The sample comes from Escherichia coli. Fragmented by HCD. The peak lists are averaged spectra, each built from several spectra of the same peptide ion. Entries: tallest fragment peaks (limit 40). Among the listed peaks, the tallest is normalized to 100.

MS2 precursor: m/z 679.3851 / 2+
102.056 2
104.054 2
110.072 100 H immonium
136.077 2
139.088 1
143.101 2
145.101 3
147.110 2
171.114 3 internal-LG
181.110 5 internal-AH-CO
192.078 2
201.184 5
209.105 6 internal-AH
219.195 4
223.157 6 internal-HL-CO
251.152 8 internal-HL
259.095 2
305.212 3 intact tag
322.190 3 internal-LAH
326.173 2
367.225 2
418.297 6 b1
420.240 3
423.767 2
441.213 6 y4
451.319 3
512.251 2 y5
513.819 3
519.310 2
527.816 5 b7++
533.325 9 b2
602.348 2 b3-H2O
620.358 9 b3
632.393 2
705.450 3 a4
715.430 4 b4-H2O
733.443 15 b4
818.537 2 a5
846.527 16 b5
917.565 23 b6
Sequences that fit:
1. [+304.2054]-LDSLLAHLGD - confident, 99%
Modified residues: an iTRAQ 8-plex tag on the N-terminus; Theoretical neutral mass: 1356.7556 Da; Matched intensity: 84%; Protein match: UPF0502 protein YceH (yceH, P29217); Protein positions: 206-215; Species: Escherichia coli; Order not shown by the fragments: L8-D10